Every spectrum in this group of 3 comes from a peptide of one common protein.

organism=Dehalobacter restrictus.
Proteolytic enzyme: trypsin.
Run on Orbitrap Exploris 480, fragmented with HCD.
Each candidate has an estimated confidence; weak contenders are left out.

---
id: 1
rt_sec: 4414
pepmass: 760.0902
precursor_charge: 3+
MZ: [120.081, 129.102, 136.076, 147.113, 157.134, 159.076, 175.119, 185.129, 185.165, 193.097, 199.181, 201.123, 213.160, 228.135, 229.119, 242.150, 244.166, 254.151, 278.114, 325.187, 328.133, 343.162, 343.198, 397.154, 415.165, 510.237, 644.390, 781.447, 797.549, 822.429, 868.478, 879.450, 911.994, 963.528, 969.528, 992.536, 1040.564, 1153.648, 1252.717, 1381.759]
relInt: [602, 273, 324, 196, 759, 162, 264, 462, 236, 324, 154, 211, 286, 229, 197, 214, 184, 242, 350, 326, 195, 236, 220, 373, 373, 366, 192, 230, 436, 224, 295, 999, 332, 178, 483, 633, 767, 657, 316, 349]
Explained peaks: {"175.119": "y1", "644.390": "y5", "781.447": "y6", "868.478": "y7", "969.528": "y8", "1040.564": "y9", "1153.648": "y10", "1252.717": "y11", "1381.759": "y12", "911.994": "y17++", "185.129": "b2", "242.150": "b3", "343.198": "b4", "325.187": "b4-H2O", "157.134": "a2", "159.076": "internal-GT", "185.165": "internal-VI-CO", "201.123": "internal-LD-CO", "213.160": "internal-VI", "228.135": "internal-LGG", "229.119": "internal-LD", "343.162": "internal-GGLD"}
Peptide: ALGTLGGLDVEVIATSHGLIWR
Estimated probability: 99%

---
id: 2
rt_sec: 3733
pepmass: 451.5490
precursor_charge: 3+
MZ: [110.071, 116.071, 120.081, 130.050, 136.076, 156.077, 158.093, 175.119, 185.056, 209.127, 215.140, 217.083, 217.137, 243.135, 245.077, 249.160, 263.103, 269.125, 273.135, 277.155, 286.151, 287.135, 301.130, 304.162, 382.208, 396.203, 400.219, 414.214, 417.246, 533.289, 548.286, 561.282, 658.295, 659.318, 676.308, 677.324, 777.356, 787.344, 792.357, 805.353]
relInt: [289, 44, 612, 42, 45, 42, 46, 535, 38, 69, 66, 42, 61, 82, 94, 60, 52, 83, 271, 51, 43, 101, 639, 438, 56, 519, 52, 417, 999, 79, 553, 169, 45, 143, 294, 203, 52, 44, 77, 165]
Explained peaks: {"175.119": "y1", "304.162": "y2", "417.246": "y3", "209.127": "y3++", "548.286": "y4", "677.324": "y5", "792.357": "y6", "301.130": "b2", "414.214": "b3", "561.282": "b4", "676.308": "b5", "805.353": "b6", "158.093": "y1-NH3", "286.151": "y2-H2O", "287.135": "y2-NH3", "400.219": "y3-NH3", "659.318": "y5-H2O", "396.203": "b3-H2O", "658.295": "b5-H2O", "787.344": "b6-H2O", "273.135": "a2", "533.289": "a4", "777.356": "a6", "215.140": "internal-LE-CO", "217.083": "internal-DE-CO", "243.135": "internal-LE", "245.077": "internal-DE", "249.160": "internal-YL-CO", "263.103": "internal-FD", "277.155": "internal-YL", "110.071": "imm(H)", "120.081": "imm(F)", "136.076": "imm(Y)"}
Peptide: HYLFDEMLER
Estimated probability: 99%

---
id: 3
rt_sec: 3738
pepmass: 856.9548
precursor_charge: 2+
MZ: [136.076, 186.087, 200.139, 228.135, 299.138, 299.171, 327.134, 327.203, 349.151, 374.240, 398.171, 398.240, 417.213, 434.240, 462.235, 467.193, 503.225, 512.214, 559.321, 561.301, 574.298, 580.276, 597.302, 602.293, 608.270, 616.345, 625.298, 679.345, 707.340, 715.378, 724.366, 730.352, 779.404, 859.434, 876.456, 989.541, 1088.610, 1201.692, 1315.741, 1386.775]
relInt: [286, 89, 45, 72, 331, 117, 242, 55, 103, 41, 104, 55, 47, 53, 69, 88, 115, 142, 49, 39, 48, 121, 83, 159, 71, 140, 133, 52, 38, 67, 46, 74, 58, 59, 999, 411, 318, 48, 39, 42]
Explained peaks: {"374.240": "y3", "559.321": "y5", "616.345": "y6", "779.404": "y7", "876.456": "y8", "989.541": "y9", "1088.610": "y10", "1201.692": "y11", "1315.741": "y12", "1386.775": "y13", "327.134": "b2", "398.171": "b3", "512.214": "b4", "625.298": "b5", "724.366": "b6", "859.434": "y8-NH3", "608.270": "b5-NH3", "707.340": "b6-NH3", "299.138": "a2", "597.302": "a5", "186.087": "internal-AN", "200.139": "internal-NI-CO", "228.135": "internal-NI", "299.171": "internal-ANI", "327.203": "internal-NIV", "349.151": "internal-YAN", "398.240": "internal-ANIV", "462.235": "internal-YANI", "503.225": "internal-PYGGQ", "602.293": "internal-PYGGQV", "136.076": "imm(Y)"}
Peptide: YYANIVLPYGGQVQK
Estimated probability: 99%

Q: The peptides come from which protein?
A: MBL fold metallo-hydrolase (GQ588_04805, A0A857DI53).

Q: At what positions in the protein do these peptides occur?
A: HYLFDEMLER (55-64), YYANIVLPYGGQVQK (194-208), ALGTLGGLDVEVIATSHGLIWR (209-230).

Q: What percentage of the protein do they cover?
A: That is 47 of 390 residues, so 12%.